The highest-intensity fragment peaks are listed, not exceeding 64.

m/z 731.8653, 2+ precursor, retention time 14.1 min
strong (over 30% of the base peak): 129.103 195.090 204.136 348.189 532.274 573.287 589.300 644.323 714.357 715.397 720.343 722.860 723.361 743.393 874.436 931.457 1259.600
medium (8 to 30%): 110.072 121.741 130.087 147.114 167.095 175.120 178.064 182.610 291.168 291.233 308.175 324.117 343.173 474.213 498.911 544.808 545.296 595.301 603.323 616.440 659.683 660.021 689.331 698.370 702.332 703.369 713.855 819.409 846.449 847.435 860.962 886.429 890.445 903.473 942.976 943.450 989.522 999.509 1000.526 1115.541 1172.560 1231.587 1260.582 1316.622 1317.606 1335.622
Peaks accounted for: 147.114: y1 +K, 204.136: y2 +G, 291.168: y3 +S, 348.189: y4 +G, 532.274: y6 +PS, 589.300: y7 +G, 720.343: y8 +M, 819.409: y9 +V, 890.445: y10 +A, 989.522: y11 +V, 343.173: b3 +RGE, 474.213: b4 +M, 573.287: b5 +V, 644.323: b6 +A, 743.393: b7 +V, 874.436: b8 +M, 931.457: b9 +G, 1115.541: b11 +PS, 1172.560: b12 +G, 1259.600: b13 +S, 1316.622: b14 +G, 129.103: y1-H2O, 130.087: y1-NH3, 702.332: y8-H2O, 1231.587: y13-H2O, 715.397: a7, 722.860: p-H2O++, 723.361: p-NH3++
Peptide call: RGEMVAVMGPSGSGK [0.99]
Molecular formula: C59H103N19O20S2 | Monoisotopic mass: 1461.7068 Da | Mass error: +6.3 ppm | Intensity explained: 67% | Backbone bonds with an ion: 11 of 14 | Protein match: Macrolide ABC transporter ATP-binding protein (C3Y92_01710, A0A4P6HI40) | Residues: 43-57 | Order not shown by the fragments: R1-E3, P10-S11

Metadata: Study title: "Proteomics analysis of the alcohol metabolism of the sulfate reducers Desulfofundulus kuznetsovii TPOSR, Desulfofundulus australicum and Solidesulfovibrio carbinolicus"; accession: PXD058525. Conditions of this sample: material: cells; genotype: wild type; treatment: electron donor: ethanol; dose: 20 mM; medium: sulfate basal medium with cobalt and vitamin B12; time: mid-exponential phase. Peptides were generated by digestion with trypsin. Fragmentation by HCD; spectra measured on Orbitrap Exploris 480.